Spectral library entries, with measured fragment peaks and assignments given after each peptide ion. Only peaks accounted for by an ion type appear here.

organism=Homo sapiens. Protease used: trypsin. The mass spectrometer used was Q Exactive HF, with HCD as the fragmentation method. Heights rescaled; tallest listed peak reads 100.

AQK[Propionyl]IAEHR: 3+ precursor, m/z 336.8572
84.045/14(imm(E-H2O)) 86.097/50(imm(L/I)) 101.072/7(imm(Q)) 102.056/18(imm(E)) 110.072/18(imm(H)) 112.088/9(imm(R-NH3)) 156.593/14(y2++) 158.093/7(y1-NH3)
175.119/65(y1) 183.077/17(b2-NH3) 200.104/11(b2) 212.109/6(y3-H2O++) 256.633/7(y4++) 270.218/53(K[Propionyl]I-CO internal) 294.168/4(y2-H2O) 298.214/6(K[Propionyl]I internal)
312.179/76(y2) 384.225/17(b3) 405.237/23(y6++) 423.208/12(y3-H2O) 441.222/32(y3) 460.259/22(y7-H2O++) 460.757/26(y7-NH3++) 494.253/8(y4-H2O)
512.259/100(y4) 625.344/44(y5)
Estimated confidence: strong, 90%

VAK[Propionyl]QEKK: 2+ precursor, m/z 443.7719
72.082/100(imm(V)) 84.045/3(imm(E-H2O)) 84.082/36(imm(K-NH3)) 129.103/46(y1-H2O) 130.087/17(y1-NH3) 143.119/30(a2) 147.113/33(y1) 171.114/18(b2)
256.166/7(AK[Propionyl] internal) 257.198/3(y2-H2O) 258.146/5(y4-NH3++) 275.208/15(y2) 313.189/8(K[Propionyl]Q internal) 355.235/11(b3) 358.720/15(y5++) 384.225/5(AK[Propionyl]Q internal)
394.239/40(y6++) 404.251/6(y3) 514.298/4(y4-H2O) 515.288/5(y4-NH3) 532.312/9(y4) 716.432/26(y5) 787.468/22(y6)
Estimated confidence: strong, 90%

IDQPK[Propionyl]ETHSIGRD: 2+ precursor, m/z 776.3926
201.124/6(a2) 229.119/13(b2) 244.092/8(DQ internal) 254.185/5(PK[Propionyl]-CO internal) 282.182/14(PK[Propionyl] internal) 347.168/24(y3) 357.177/14(b3) 411.224/12(PK[Propionyl]E internal)
460.251/11(y4) 512.273/3(PK[Propionyl]ET internal) 547.285/28(y5) 549.781/7(y9++) 589.302/12(y10-H2O++) 598.308/100(y10++) 638.355/3(b5) 649.328/4(PK[Propionyl]ETH internal)
653.332/44(y11-H2O++) 653.827/72(y11-NH3++) 662.336/4(y11++) 684.344/20(y6) 719.851/10(y12++) 785.390/31(y7) 914.434/30(y8) 1092.529/4(b9)
1098.556/16(y9) 1177.587/4(y10-H2O) 1195.609/86(y10)
Estimated confidence: strong, 90%